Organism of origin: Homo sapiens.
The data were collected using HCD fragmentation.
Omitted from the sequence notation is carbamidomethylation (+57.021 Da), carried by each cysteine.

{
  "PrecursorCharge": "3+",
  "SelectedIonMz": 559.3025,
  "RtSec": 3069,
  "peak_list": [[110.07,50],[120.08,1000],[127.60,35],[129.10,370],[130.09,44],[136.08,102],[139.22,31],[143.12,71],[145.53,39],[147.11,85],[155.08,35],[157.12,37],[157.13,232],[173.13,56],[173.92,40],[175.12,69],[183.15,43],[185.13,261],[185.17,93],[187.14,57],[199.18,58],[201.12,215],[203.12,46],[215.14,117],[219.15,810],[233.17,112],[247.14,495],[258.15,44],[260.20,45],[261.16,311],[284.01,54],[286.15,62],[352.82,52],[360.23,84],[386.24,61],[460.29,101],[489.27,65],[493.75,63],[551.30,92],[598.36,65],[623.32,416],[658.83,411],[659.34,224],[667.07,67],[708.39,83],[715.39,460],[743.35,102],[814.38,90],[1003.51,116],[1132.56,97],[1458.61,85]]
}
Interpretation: VFLALEEQEKVENK [confident, 99%]
Modifications: none
Share of listed intensity explained: 69%
Taxon: Homo sapiens
Order not shown by the fragments: V1-F2, E7-K10, V11-E12
Labelled peaks: [(120.08, "imm. F"), (129.10, "y1-H2O"), (130.09, "y1-NH3"), (147.11, "y1"), (157.13, "int. LA-CO"), (185.13, "int. LA"), (219.15, "a2"), (247.14, "b2"), (258.15, "int. EK"), (261.16, "y2"), (360.23, "b3"), (489.27, "y4"), (493.75, "y8-NH3(2+)"), (623.32, "y10(2+)"), (658.83, "y11(2+)"), (708.39, "b12(2+)"), (715.39, "y12(2+)"), (1003.51, "y8"), (1132.56, "y9")]